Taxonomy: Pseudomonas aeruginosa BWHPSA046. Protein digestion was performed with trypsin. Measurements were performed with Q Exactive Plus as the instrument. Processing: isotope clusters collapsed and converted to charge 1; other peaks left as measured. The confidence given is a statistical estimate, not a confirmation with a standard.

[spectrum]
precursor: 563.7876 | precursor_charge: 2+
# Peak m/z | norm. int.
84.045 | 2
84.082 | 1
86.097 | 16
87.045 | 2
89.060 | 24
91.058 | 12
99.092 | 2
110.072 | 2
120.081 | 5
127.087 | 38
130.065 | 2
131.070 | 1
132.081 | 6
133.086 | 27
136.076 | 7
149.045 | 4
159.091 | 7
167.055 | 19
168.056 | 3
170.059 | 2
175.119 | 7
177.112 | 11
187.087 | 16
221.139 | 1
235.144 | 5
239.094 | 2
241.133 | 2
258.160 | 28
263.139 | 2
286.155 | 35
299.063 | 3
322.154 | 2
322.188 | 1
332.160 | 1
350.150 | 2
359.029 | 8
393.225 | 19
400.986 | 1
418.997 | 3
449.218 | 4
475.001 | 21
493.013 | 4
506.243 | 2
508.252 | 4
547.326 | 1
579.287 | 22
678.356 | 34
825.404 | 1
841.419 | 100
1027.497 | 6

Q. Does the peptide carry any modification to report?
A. No modification to report.

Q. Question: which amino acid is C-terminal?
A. Arginine [R].

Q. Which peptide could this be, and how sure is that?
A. VWYVADAFR
How sure: 99%

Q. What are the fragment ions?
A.
175.119	y1
322.188	y2
393.225	y3
508.252	y4
579.287	y5
678.356	y6
841.419	y7
1027.497	y8
286.155	b2
449.218	b3
258.160	a2
235.144	int(YV-CO)
263.139	int(YV)
322.154	int(WY-CO)
350.150	int(WY)
120.081	immonium F
136.076	immonium Y
159.091	immonium W

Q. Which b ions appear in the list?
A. b2 and b3.